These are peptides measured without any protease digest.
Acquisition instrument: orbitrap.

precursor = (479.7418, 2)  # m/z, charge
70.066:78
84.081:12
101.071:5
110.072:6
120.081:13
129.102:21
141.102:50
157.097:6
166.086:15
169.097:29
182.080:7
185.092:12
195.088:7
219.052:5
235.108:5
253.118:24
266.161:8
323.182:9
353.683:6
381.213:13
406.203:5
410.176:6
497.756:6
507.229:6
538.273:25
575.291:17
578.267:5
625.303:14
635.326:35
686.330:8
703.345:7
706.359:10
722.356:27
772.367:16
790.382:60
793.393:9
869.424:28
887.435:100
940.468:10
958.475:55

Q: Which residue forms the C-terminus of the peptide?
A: Phenylalanine (F)

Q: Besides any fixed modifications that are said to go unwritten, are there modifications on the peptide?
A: Modifications to report: none.

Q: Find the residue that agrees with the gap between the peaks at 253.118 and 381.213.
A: The distance between the peaks is 128.095, which fits the residue mass of lysine (K), 128.095.

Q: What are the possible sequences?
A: APSQGHKSF, 0.99

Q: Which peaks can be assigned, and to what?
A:
70.066 → imm(P)
84.081 → imm(K-NH3)
101.071 → imm(Q)
110.072 → imm(H)
120.081 → imm(F)
141.102 → a2+
157.097 → internal-PS-CO
166.086 → y1+
169.097 → b2+
185.092 → internal-PS
195.088 → internal-GH
235.108 → y2-H2O+
253.118 → y2+
266.161 → internal-HK
323.182 → internal-GHK
353.683 → b7++
381.213 → y3+
410.176 → internal-SQGH
507.229 → internal-PSQGH
575.291 → y5+
578.267 → b6+
635.326 → internal-PSQGHK
686.330 → y6-NH3+
703.345 → y6+
706.359 → b7+
772.367 → y7-H2O+
790.382 → y7+
793.393 → b8+
869.424 → y8-H2O+
887.435 → y8+
958.475 → parent+

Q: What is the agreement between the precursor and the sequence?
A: The calculated m/z equals 479.7407; accordingly, the error equals +2.3 ppm.